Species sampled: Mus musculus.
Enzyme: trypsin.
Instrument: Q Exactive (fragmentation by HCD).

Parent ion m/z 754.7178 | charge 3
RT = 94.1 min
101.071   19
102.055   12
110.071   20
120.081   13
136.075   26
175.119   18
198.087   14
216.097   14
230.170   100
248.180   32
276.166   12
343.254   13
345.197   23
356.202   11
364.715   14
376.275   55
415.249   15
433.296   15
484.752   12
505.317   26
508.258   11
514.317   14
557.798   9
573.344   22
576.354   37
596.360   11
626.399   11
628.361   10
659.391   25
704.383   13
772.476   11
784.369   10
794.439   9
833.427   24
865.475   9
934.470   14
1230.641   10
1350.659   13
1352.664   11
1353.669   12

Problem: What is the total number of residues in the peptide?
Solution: A total of 17 residues.

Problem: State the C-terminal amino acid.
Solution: That is arginine (R).

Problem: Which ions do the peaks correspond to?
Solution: 175.12 [y1+], 276.17 [y2+], 794.44 [y6+], 865.48 [y7+], 1230.64 [y10+], 415.25 [b2+], 514.32 [b3+], 628.36 [b4+], 101.07 [Q immonium], 102.06 [E immonium], 136.08 [Y immonium], 230.17 [intact tag]

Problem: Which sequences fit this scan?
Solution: [TMT6plex]-NAVNM[Oxidation]QETYTAYLIETR
Estimated confidence: good, 90%
Other candidates: n/a
Likely also present: [TMT6plex]-LTEMETM[Oxidation]QSQLM[Oxidation]AEK[TMT6plex] (3+), giving 376.28 [y1+], 505.32 [y2+], 573.34 [b3+], 576.35 [y3+], 704.38 [b4+], 833.43 [b5+], 934.47 [b6+]